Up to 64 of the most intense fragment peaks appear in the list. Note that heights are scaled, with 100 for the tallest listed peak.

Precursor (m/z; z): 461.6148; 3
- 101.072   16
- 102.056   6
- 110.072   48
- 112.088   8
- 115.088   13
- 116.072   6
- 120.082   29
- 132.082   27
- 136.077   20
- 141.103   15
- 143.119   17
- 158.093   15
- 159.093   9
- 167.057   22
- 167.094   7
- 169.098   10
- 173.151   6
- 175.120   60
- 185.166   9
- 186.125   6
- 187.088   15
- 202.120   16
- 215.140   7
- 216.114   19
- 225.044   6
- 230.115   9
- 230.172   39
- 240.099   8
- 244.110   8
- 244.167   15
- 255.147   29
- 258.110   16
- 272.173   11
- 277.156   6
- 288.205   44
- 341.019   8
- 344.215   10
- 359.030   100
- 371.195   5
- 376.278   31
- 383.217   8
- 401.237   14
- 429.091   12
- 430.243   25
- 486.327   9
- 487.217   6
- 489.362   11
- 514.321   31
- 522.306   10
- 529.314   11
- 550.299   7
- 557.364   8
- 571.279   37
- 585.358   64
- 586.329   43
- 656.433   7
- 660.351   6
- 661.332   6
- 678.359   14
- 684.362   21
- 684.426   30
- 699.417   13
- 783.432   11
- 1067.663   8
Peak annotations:
175.120 → y(1)
272.173 → y(2)
430.243 → y(4)
529.314 → y(5)
586.329 → y(6)
699.417 → y(7)
344.215 → b(1)
401.237 → b(2)
514.321 → b(3)
585.358 → b(4)
684.426 → b(5)
158.093 → y(1)-NH3
255.147 → y(2)-NH3
486.327 → a(3)
557.364 → a(4)
656.433 → a(5)
112.088 → imm R-NH3
230.172 → tag ion
ID: [+229.1629]-NGLAVIGVSAPR, probability 0.99
Chemical formula: C58[13C]4H108N17[15N]O17 | Theoretical neutral mass: 1381.8244 Da | Precursor error: -1.3 ppm | Intensity explained: 37% | Backbone bonds with an ion: 10 of 11 | Protein: Arginine--tRNA ligase (argS, Q0KFB0) | Position in protein: 582-593 | Organism: Cupriavidus necator | Measured neutral mass: 1381.823 Da

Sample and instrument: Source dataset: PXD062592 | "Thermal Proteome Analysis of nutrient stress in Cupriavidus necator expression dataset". The sample is from Cupriavidus necator H16. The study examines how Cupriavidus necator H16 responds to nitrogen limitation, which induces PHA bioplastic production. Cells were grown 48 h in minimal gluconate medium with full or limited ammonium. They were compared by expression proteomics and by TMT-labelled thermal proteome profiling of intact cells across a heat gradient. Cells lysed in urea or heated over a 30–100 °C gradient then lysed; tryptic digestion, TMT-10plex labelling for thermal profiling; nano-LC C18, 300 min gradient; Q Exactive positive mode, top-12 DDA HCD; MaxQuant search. Digested with trypsin. Measurements were performed with Q Exactive as the instrument. Charge deconvolution was applied to those fragments whose charge was readable.